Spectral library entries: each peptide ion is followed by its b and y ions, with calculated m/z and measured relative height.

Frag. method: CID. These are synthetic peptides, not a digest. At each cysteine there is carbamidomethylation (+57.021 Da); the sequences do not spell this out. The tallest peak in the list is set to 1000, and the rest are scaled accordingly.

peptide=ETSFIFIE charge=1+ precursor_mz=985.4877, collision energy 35
-----
(318.130, 34) [b3]
(408.213, 57) [y3]
(465.198, 46) [b4]
(521.297, 103) [y4]
(578.282, 391) [b5]
(668.365, 46) [y5]
(725.350, 517) [b6]
(755.397, 34) [y6]
(838.435, 1000) [b7]
(856.445, 11) [y7]
-----

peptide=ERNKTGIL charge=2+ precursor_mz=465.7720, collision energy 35
-----
(245.186, 68) [y2]
(286.151, 85) [b2]
(315.172, 51) [b5^2]
(343.683, 51) [b6^2]
(400.194, 491) [b3]
(401.251, 1000) [y7^2]
(403.255, 34) [y4]
(528.289, 339) [b4]
(531.350, 17) [y5]
(629.337, 85) [b5]
(645.393, 51) [y6]
(686.358, 119) [b6]
(799.442, 68) [b7]
-----

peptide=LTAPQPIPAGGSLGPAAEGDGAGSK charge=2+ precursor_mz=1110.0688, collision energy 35
-----
(419.225, 50) [y5]
(511.287, 30) [b5]
(591.273, 50) [y7]
(720.316, 40) [y8]
(721.424, 160) [b7]
(749.860, 50) [y18^2]
(791.353, 40) [y9]
(854.929, 120) [y20^2]
(889.514, 30) [b9]
(918.958, 10) [y21^2]
(946.536, 10) [b10]
(959.443, 100) [y11]
(967.484, 1000) [y22^2]
(1003.557, 370) [b11]
(1016.464, 140) [y12]
(1090.589, 20) [b12]
(1129.548, 30) [y13]
(1203.673, 60) [b13]
(1216.580, 30) [y14]
(1260.695, 40) [b14]
(1273.602, 30) [y15]
(1330.623, 80) [y16]
(1401.661, 10) [y17]
(1428.785, 20) [b16]
(1498.713, 830) [y18]
(1499.822, 500) [b17]
(1611.797, 20) [y19]
(1628.864, 40) [b18]
(1708.850, 220) [y20]
(1800.913, 40) [b20]
(1928.971, 10) [b22]
-----

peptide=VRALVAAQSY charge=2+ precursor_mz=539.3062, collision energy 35
-----
(182.081, 210) [y1]
(256.177, 40) [b2]
(269.113, 630) [y2]
(327.214, 40) [b3]
(341.224, 70) [b7^2]
(397.172, 240) [y3]
(405.253, 140) [b8^2]
(440.298, 510) [b4]
(448.769, 900) [b9^2]
(468.209, 170) [y4]
(610.404, 410) [b6]
(638.314, 100) [y6]
(681.441, 490) [b7]
(751.398, 10) [y7]
(809.499, 1000) [b8]
(822.436, 40) [y8]
(896.531, 260) [b9]
-----

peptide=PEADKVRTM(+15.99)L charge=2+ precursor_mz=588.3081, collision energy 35
-----
(227.103, 419) [b2]
(298.140, 209) [b3]
(380.185, 47) [y3]
(413.167, 721) [b4]
(449.243, 47) [b8^2]
(475.260, 884) [y8^2]
(522.761, 1000) [b9^2]
(536.286, 604) [y4]
(539.782, 349) [y9^2]
(541.262, 256) [b5]
(635.354, 651) [y5]
(640.330, 186) [b6]
(763.449, 674) [y6]
(796.431, 209) [b7]
(878.476, 209) [y7]
(897.479, 23) [b8]
(949.514, 884) [y8]
(1044.514, 47) [b9]
(1078.556, 93) [y9]
-----